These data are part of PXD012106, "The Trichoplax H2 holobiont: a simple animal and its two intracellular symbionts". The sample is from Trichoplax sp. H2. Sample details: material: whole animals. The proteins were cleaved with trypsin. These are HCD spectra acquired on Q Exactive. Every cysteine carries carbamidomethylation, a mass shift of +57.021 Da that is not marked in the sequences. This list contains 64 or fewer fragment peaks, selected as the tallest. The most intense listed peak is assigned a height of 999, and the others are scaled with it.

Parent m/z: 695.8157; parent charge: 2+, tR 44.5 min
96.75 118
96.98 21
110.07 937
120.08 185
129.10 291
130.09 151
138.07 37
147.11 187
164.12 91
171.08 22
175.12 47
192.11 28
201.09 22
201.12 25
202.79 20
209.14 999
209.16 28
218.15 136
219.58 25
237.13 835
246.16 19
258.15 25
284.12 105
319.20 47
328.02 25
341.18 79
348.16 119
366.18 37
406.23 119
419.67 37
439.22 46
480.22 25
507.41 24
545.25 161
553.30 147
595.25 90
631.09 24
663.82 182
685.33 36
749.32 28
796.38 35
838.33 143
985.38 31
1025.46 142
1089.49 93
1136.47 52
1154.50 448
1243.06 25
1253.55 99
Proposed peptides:
#1 HVENDQDFSTAK | 0.99
Modified residues: none
Chemical formula: C58H87N17O23
Precursor error: +0.6 ppm
Explained intensity: 80%
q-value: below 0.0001
Precursor neutral mass: 1389.617 Da
Stretches of unproven order: Q6-D7
Peak labels:
H immonium	110.07
F immonium	120.08
y1-H2O	129.10
y1-NH3	130.09
y1	147.11
y2-NH3	201.12
a2	209.14
y2	218.15
b2	237.13
y3	319.20
b3-H2O	348.16
b3	366.18
y4	406.23
b7++	419.67
b4	480.22
y5	553.30
b5	595.25
y7	796.38
b7	838.33
y9	1025.46
y10-H2O	1136.47
y10	1154.50
y11	1253.55